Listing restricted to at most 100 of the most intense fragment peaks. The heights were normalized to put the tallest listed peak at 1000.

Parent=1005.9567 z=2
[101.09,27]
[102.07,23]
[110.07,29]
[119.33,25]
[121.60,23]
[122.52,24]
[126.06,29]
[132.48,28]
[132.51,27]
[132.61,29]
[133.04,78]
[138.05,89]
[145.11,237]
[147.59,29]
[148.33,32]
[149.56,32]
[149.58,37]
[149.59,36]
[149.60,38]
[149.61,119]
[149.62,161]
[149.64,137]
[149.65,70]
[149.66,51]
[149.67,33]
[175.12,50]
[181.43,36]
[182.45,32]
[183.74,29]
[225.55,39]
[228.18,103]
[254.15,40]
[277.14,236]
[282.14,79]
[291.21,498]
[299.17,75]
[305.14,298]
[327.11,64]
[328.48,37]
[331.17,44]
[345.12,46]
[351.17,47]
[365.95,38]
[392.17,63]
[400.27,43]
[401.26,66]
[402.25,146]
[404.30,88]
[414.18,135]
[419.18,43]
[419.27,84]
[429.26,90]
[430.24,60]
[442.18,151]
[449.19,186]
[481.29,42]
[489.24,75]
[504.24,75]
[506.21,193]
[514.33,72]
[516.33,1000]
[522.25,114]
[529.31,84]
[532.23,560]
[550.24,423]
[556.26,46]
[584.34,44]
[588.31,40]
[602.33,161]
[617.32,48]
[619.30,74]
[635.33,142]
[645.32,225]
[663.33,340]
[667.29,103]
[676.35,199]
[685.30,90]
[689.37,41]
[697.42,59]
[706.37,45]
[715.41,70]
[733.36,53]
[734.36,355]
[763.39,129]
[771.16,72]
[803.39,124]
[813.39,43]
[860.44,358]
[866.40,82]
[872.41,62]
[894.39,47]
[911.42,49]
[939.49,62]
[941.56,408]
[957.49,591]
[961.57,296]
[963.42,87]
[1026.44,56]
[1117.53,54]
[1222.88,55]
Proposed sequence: (+144.10)-C(+57.02)SGTLAC(+57.02)C(+57.02)PPSC(+57.02)PQK(+144.10) (99%)
Modified residues: an iTRAQ 4-plex tag on the N-terminus, carbamidomethylation on C1, carbamidomethylation on C7, carbamidomethylation on C8, carbamidomethylation on C12 and an iTRAQ 4-plex tag on K15 | Explained intensity: 60% | Bond coverage: 14 of 14 | Source protein: Late cornified envelope-like proline-rich protein 1 (Lelp1, Q9DAE3) | Protein positions: 88-102 | Species: Mus musculus | Measured neutral mass: 2009.899 Da | Residues the ladder does not order: none
Fragment assignments:
Imm-C(cam) 133.04
intact tag 145.11
a1 277.14
internal PPS 282.14
y1 291.21
b1 305.14
internal PSC(+57.02)-H2O 327.11
internal PSC(+57.02) 345.12
b2 392.17
y2-H2O 401.26
y2-NH3 402.25
y2 419.27
internal C(+57.02)PPS 442.18
b3 449.19
y3 516.33
a4 522.25
b4-H2O 532.23
b4 550.24
a5 635.33
b5-H2O 645.32
b5 663.33
internal PPSC(+57.02)PQ 667.29
y4 676.35
a6 706.37
b6 734.36
y5 763.39
y6 860.44
a7 866.40
b7 894.39
y7-H2O 939.49
y7 957.49
y8 1117.53

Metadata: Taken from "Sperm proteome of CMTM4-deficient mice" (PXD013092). Derived from Mus musculus. Conditions of this sample: material: sperm; itraq mix: Cmtm4 knockout and wild type. Protease used: trypsin. Instrument: Q Exactive.